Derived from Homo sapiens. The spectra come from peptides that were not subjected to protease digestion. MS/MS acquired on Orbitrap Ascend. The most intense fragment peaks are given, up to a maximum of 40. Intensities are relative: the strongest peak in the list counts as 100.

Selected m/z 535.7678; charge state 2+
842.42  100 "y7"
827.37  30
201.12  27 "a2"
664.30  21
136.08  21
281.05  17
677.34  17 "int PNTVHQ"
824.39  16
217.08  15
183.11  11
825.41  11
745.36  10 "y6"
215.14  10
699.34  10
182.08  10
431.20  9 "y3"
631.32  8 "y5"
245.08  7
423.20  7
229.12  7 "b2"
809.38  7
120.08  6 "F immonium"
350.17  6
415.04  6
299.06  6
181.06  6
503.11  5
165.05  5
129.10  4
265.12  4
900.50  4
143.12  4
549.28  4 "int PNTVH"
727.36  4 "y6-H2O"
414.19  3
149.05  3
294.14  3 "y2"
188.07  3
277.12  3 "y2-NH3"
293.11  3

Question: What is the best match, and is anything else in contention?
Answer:
- EVPNTVHQF, 99%

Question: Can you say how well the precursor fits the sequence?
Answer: The error is +1.7 ppm, given a calculated m/z of 535.7669.